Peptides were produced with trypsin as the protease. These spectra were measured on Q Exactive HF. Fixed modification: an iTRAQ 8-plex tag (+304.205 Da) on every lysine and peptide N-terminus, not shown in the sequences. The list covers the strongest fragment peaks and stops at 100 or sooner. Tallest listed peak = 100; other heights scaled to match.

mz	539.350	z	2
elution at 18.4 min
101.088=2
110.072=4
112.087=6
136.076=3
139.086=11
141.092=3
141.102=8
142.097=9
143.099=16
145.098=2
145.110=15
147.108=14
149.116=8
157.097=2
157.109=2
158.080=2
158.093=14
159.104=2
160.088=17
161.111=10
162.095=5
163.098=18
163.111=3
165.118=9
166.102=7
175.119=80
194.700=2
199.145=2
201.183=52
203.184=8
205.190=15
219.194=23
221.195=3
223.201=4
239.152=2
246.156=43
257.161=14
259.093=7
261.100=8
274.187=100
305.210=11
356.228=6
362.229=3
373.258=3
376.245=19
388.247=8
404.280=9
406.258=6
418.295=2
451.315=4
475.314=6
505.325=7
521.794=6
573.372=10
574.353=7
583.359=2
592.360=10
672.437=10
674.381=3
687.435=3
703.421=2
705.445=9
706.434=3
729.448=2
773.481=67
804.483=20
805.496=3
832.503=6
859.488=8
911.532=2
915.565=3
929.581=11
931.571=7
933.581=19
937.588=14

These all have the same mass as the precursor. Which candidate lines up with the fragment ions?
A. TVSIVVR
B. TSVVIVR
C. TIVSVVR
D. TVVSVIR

A. How many b and y ions does each candidate match? 9 for A, 5 for B, 6 for C and 5 for D.

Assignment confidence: very likely
Matched peaks: 112.09 imm. R-NH3; 157.11 y1-H2O+; 158.09 y1-NH3+; 175.12 y1+; 257.16 y2-NH3+; 274.19 y2+; 305.21 tag ion; 356.23 y3-NH3+; 373.26 y3+; 406.26 b1+; 505.33 b2+; 573.37 y5+; 574.35 b3-H2O+; 592.36 b3+; 672.44 y6+; 687.44 b4-H2O+; 705.45 b4+